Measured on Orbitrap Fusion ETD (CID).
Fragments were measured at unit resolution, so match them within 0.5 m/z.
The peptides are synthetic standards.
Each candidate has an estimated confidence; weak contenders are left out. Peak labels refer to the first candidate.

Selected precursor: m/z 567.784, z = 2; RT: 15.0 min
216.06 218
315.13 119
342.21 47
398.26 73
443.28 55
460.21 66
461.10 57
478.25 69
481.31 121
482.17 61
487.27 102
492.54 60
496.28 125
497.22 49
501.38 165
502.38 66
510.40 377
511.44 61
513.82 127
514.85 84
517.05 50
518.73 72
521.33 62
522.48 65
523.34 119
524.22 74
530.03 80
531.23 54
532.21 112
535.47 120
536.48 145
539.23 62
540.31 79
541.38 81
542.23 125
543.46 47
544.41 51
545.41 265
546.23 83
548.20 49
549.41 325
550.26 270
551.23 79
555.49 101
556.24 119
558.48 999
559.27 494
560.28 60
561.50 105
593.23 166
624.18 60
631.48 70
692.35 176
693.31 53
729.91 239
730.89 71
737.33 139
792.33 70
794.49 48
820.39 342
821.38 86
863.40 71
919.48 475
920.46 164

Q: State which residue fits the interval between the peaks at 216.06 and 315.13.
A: The gap equals 99.07 and corresponds to valine (V), which has a residue mass of 99.07.

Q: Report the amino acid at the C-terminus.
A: That is lysine (K).

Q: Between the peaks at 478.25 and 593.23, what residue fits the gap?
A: Delta = 114.98; match: aspartate (D) (residue mass 115.03).

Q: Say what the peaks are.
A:
* 478.25 = y_4
* 593.23 = y_5
* 692.35 = y_6
* 820.39 = y_7
* 919.48 = y_8
* 216.06 = b_2
* 315.13 = b_3
* 443.28 = b_4
* 542.23 = b_5
* 558.48 = precursor-18^2+
* 693.31 = y_6 isotope
* 821.38 = y_7 isotope
* 920.46 = y_8 isotope

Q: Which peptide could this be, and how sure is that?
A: SQVQVDTTEK (confidence 99%)

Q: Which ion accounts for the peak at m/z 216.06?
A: m/z 216.06 corresponds to b_2, i.e. the first 2 residues (SQ), charge 1+.

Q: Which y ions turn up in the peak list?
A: y4, y5, y6, y7 and y8.

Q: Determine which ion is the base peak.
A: The peak at m/z 558.48 belongs to precursor-18^2+, i.e. the whole peptide after loss of water.

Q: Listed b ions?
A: b2, b3, b4 and b5.